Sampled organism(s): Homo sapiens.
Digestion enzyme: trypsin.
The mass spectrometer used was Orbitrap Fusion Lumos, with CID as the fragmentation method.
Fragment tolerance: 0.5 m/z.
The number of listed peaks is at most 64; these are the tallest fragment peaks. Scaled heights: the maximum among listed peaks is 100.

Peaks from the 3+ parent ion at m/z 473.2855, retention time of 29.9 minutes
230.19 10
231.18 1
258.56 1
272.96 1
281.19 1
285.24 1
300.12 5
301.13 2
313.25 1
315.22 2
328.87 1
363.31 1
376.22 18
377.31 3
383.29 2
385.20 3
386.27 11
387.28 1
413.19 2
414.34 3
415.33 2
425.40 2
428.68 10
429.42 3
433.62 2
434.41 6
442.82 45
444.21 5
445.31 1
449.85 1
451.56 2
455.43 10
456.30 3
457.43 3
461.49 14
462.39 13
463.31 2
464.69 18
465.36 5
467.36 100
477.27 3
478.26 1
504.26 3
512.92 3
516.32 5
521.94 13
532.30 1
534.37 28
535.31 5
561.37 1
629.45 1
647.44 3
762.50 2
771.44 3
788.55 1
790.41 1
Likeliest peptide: NK(tmt)PSDLGTK(tmt) (very high, 98%)
Chemical formula: C56[13C]8H110N14[15N]2O19
Calculated monoisotopic mass: 1416.8342 Da
Error: +0.3 ppm
Bonds covered: 5 of 8
Protein match: Stress-induced-phosphoprotein 1 (STIP1, P31948)
Protein positions: 161-169
Species: Homo sapiens
Order not shown by the fragments: N1-P3, S4-D5
Assigned peaks:
230.19 10 ?
231.18 1 ?
258.56 1 ?
272.96 1 ?
281.19 1 ?
285.24 1 ?
300.12 5 ?
301.13 2 ?
313.25 1 ?
315.22 2 ?
328.87 1 ?
363.31 1 ?
376.22 18 y1
377.31 3 y1+i
383.29 2 ?
385.20 3 ?
386.27 11 b5^2
387.28 1 ?
413.19 2 ?
414.34 3 ?
415.33 2 ?
425.40 2 y6^2
428.68 10 ?
429.42 3 ?
433.62 2 ?
434.41 6 ?
442.82 45 b6^2
444.21 5 a2
445.31 1 ?
449.85 1 ?
451.56 2 ?
455.43 10 ?
456.30 3 ?
457.43 3 ?
461.49 14 ?
462.39 13 ?
463.31 2 ?
464.69 18 y7-H2O^2
465.36 5 ?
467.36 100 p-H2O^3
477.27 3 y2
478.26 1 y2+i
504.26 3 ?
512.92 3 ?
516.32 5 y3-H2O
521.94 13 b8^2
532.30 1 ?
534.37 28 y3
535.31 5 y3+i
561.37 1 ?
629.45 1 ?
647.44 3 y4
762.50 2 ?
771.44 3 b5
788.55 1 ?
790.41 1 ?